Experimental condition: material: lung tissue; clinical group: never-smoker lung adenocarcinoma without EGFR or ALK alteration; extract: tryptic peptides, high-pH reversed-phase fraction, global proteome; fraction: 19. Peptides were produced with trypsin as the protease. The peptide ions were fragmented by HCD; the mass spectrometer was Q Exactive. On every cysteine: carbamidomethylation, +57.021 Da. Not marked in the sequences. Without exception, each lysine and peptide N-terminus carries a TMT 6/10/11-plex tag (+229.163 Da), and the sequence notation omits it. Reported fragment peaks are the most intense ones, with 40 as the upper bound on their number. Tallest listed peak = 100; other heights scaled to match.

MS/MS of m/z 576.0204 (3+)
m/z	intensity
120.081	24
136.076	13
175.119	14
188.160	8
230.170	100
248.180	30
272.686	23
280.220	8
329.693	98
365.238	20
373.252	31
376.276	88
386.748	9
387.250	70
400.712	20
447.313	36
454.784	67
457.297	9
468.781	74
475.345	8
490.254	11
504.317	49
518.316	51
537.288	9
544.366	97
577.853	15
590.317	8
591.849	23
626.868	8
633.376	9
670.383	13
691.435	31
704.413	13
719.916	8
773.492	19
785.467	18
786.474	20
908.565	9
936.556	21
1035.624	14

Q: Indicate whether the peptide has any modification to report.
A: No, none.

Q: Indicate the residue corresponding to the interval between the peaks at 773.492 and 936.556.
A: The gap amounts to 163.064; the matching residue is tyrosine (Y) at residue mass 163.063.

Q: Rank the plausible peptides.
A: KGEYVFPAK
ID confidence: 99%

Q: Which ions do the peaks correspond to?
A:
230.170 → cleaved tag
544.366 → y3
376.276 → y1
468.781 → b4++
387.250 → b3++
518.316 → b5++
447.313 → y2
691.435 → y4
120.081 → Imm-F
272.686 → y3++
591.849 → b6++
936.556 → b4
773.492 → b3
1035.624 → b5
136.076 → Imm-Y
908.565 → a4

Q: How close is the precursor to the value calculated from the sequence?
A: Theoretical m/z = 576.0217, thus error = -2.3 ppm.